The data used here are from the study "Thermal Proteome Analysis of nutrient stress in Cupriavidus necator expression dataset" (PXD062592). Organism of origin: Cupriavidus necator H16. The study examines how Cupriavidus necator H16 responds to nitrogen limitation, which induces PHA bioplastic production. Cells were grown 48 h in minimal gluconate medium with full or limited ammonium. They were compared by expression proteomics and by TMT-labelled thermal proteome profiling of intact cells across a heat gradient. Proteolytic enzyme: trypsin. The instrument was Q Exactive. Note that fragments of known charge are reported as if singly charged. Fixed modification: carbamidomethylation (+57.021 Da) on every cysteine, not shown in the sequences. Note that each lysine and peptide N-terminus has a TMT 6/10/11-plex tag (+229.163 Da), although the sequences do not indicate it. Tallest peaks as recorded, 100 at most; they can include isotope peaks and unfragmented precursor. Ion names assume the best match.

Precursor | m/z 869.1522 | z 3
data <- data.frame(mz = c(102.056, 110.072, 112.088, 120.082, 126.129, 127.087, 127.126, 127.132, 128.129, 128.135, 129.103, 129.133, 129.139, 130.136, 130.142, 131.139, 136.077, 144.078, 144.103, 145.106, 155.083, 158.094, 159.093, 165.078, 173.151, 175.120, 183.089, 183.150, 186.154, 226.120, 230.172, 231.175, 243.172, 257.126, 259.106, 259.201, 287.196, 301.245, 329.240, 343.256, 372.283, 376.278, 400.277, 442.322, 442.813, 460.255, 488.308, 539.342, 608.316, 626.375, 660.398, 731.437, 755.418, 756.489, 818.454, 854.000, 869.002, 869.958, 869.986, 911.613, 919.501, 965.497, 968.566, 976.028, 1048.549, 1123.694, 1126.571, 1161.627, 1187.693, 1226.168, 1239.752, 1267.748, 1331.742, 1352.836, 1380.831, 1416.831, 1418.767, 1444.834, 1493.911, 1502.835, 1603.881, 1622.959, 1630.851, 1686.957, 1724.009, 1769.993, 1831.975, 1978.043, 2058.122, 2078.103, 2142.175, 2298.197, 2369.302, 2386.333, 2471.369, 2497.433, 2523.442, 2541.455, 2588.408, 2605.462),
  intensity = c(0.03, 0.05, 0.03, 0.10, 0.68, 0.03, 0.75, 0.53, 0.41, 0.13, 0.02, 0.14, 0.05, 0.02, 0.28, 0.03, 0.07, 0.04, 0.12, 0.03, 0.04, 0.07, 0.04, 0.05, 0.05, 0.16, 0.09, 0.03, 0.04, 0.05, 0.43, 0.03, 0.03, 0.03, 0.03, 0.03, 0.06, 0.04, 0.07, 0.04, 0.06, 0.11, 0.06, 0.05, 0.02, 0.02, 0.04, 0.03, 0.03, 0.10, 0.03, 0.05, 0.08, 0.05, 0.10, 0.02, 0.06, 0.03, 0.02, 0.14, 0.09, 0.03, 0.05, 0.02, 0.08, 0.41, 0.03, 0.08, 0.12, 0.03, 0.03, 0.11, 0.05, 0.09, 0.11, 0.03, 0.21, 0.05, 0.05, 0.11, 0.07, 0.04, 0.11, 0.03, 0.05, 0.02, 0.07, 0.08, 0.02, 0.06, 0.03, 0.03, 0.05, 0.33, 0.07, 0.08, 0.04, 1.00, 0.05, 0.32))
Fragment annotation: 175.120 = y1 | 608.316 = y5 | 818.454 = y7 | 919.501 = y8 | 460.255 = y8^2+ | 1048.549 = y9 | 1161.627 = y10 | 1418.767 = y13 | 1630.851 = y15 | 287.196 = b1 | 400.277 = b2 | 488.308 = b5^2+ | 1187.693 = b7 | 1331.742 = b9 | 1444.834 = b10 | 1686.957 = b12 | 158.094 = y1-17 | 2142.175 = y18-64 | 911.613 = b5-64 | 1123.694 = b7-64 | 1267.748 = b9-64 | 1380.831 = b10-64 | 1493.911 = b11-64 | 1622.959 = b12-64 | 1724.009 = b13-64 | 1769.993 = b13-18 | 372.283 = a2 | 1416.831 = a10 | 2605.462 = prec | 102.056 = E immonium | 112.088 = R-17 immonium | 120.082 = F immonium | 230.172 = cleaved tag | 126.129 = reporter ion | 127.126 = reporter ion | 127.132 = reporter ion | 128.129 = reporter ion | 128.135 = reporter ion | 129.133 = reporter ion | 129.139 = reporter ion | 130.136 = reporter ion | 130.142 = reporter ion | 131.139 = reporter ion | 231.175 = cleaved tag 13C
First choice: GLM(ox)AKPDGSIIETPITANFR
How sure: very high, 99%
Calculated mass: 2604.4351 Da | Mass error: -0.1 ppm | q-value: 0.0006 | Organism: Cupriavidus necator | Neutral mass: 2604.435 Da | Residues whose order the peaks leave open: M3-K5, P6-D7, G8-S9, P14-I15, T16-F19